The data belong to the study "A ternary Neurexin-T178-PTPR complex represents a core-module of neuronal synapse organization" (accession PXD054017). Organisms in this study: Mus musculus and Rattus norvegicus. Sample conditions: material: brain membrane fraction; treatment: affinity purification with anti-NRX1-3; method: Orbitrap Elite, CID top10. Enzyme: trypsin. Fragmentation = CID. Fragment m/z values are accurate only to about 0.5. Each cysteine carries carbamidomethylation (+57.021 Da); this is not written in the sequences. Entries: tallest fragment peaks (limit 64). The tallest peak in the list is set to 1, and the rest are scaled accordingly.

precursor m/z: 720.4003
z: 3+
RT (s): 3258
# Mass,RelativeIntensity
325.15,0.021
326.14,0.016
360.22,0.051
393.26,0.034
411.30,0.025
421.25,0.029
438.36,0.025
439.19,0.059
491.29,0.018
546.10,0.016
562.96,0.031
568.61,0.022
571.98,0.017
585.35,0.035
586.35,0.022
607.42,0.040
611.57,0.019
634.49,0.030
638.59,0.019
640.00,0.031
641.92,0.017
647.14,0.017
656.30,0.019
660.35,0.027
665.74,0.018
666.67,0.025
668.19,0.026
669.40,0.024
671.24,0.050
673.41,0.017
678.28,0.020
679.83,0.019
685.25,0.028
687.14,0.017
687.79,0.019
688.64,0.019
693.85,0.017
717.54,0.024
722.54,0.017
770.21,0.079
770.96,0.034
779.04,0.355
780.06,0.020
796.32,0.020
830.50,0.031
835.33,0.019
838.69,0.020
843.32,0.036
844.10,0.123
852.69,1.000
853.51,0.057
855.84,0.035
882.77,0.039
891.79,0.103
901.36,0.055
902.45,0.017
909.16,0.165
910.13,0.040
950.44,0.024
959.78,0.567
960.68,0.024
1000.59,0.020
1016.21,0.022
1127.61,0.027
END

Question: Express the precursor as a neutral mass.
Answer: 2158.179 Da, where the mass equals 3 times (m/z − 1.00728).

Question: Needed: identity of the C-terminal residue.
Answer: R, arginine.

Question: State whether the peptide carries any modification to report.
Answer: The answer is no.

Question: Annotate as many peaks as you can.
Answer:
ion	m/z
y3 +KGR	360.22
y6 +GKD	660.35
y8 +IG	830.50
y9 +A	901.36
y12^2 +AQI	607.42
y16^2	852.69
y17^2 +I	909.16
y18^2 +T	959.78
y19^2 +L	1016.21
b3-H2O	325.15
b9-NH3	1000.59
b10-H2O	1127.61
b17-H2O^2	891.79
y15^2 or b15^2	779.04
y9 isotope	902.45

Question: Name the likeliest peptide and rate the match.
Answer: {"QLTIFNTQAQIAIGGKDKGR": "almost certain, 99%"}